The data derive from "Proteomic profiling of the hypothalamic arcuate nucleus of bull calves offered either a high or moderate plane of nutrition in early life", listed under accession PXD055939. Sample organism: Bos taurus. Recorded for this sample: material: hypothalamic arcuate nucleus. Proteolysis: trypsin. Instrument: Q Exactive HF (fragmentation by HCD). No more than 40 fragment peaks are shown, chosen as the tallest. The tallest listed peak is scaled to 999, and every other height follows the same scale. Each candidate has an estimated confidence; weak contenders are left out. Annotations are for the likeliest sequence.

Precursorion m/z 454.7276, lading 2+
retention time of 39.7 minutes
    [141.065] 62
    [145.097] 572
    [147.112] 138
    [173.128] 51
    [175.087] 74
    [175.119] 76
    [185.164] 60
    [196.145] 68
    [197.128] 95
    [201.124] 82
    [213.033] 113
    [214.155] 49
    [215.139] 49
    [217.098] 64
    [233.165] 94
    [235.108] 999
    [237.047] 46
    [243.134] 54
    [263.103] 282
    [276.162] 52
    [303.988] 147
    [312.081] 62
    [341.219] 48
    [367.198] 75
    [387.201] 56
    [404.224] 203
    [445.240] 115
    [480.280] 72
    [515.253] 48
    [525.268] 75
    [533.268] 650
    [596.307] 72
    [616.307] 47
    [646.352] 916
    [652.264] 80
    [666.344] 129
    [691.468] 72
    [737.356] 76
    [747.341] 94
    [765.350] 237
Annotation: 175.12 y1 | 404.22 y3 | 533.27 y4 | 646.35 y5 | 263.10 b2 | 387.20 y3-NH3 | 515.25 y4-H2O | 235.11 a2 | 215.14 int LE-CO | 243.13 int LE
Proposed sequence: DFLEQTR (confidence 0.99)
Mods: none
Elemental formula: C39H61N11O14
Calculated monoisotopic mass: 907.4399 Da
Precursor mass error: +0.8 ppm
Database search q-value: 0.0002
Neutral mass: 907.441 Da